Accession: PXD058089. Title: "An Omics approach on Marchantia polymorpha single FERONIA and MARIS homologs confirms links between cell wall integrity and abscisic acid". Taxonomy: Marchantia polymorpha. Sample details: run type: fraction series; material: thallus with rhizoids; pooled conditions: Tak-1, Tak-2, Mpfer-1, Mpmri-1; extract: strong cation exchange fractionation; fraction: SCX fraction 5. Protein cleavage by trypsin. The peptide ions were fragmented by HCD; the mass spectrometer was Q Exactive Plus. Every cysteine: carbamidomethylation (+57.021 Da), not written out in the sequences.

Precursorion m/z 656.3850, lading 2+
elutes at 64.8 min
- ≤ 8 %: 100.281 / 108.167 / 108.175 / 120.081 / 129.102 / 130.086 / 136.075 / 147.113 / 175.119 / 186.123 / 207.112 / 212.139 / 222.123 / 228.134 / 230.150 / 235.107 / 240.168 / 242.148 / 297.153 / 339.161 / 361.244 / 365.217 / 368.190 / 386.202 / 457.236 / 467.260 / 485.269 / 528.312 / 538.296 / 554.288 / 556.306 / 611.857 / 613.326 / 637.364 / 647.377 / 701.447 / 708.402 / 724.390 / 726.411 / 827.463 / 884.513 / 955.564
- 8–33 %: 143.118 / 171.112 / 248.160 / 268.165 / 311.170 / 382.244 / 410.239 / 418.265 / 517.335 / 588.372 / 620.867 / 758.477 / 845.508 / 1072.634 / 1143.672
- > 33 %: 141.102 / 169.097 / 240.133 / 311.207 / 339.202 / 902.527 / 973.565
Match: APAVAGSGIAVGLTK (almost certain)
PTMs: none | Chemical formula: C58H102N16O18 | Monoisotopic mass: 1310.7558 Da | Matched intensity: 90% | Bond coverage: 13 of 14 | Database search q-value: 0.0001 | Source protein: 60S ribosomal protein L36 (AXG93_2839s1360, A0A176VE10) | Protein's organism: Marchantia polymorpha | Precursor neutral mass: 1310.755 Da
Peak assignments: 973.57 is y11, 240.13 is b3, 169.10 is b2, 902.53 is y10, 339.20 is b4, 311.21 is a4, 141.10 is a2, 1072.63 is y12, 268.17 is internal-PAV, 418.27 is y4, 1143.67 is y13, 620.87 is y14++, 588.37 is y6, 517.34 is y5, 758.48 is y8, 410.24 is b5, 382.24 is a5, 845.51 is y9, 248.16 is y2, 171.11 is internal-AV, 143.12 is internal-AV-CO, 147.11 is y1, 222.12 is b3-H2O, 129.10 is y1-H2O, 955.56 is y11-H2O, 242.15 is internal-AVA, 212.14 is a3, 724.39 is b9, 230.15 is y2-H2O, 884.51 is y10-H2O, 361.24 is y3, 467.26 is b6, 528.31 is y12-NH3++, 228.13 is internal-VAG, 611.86 is y14-H2O++, 130.09 is y1-NH3, 647.38 is parent-H2O++, 554.29 is b7